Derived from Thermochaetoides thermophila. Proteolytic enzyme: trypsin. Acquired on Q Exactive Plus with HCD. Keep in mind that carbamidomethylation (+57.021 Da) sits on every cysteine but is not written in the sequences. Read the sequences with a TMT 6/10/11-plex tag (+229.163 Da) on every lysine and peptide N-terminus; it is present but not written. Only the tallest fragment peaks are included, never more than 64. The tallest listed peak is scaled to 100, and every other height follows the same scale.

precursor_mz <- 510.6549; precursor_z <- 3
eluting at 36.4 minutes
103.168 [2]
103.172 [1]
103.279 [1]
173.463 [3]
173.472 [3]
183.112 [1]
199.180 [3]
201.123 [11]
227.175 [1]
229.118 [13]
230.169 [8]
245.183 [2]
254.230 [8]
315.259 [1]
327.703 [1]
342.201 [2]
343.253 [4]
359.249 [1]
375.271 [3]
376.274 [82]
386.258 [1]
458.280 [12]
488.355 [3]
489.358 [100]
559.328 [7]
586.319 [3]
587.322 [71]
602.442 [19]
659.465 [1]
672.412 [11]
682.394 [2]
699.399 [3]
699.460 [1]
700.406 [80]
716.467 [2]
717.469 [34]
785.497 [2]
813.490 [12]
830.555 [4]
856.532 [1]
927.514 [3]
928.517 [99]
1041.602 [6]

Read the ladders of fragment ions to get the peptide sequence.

The precursor has m/z 510.6549 and charge 3+, which gives a neutral mass of 1528.943 Da.

Series: y; read from: C-terminus; start: water plus a proton (19.018):
y1 376.274: +357.256 = K(+229.16)
y2 489.358: +113.084 = L/I
y3 602.442: +113.084 = L/I
y4 717.469: +115.027 = D
y5 830.555: +113.086 = L/I
Remainder from the last y ion to MH+: 699.40 = a stretch of undetermined residues

Reading the b ions from the N-terminus, with a proton (1.007) as the start:
b1 343.253: +342.246 = L/I with the terminal +229.16
b2 458.280: +115.027 = D
b3 587.322: +129.042 = E
b4 700.406: +113.084 = L/I
b5 813.490: +113.084 = L/I
b6 928.517: +115.027 = D
b7 1041.602: +113.085 = L/I
From the last b ion to the whole peptide (MH+ - H2O): 470.34 = tentatively K(+229.16) + L/I, order unknown

So the match is LDEILDILK, and its mass works out to 1528.948 Da. Note that the steps do not separate L from I.

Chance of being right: 99%
Ions assigned: y(2) = 489.358, b(6) = 928.517, y(1) = 376.274, b(4) = 700.406, b(3) = 587.322, y(4) = 717.469, y(3) = 602.442, internal-LD = 229.118, b(5) = 813.490, b(2) = 458.280, internal-LD-CO = 201.123, a(4) = 672.412, whole tag = 230.169, a(3) = 559.328, b(7) = 1041.602, y(5) = 830.555, b(1) = 343.253, internal-IL-CO = 199.180, b(4)-H2O = 682.394, y(2)²⁺ = 245.183, internal-ILD = 342.201, a(5) = 785.497, a(1) = 315.259, y(1)-NH3 = 359.249, internal-IL = 227.175, y(4)-H2O = 699.460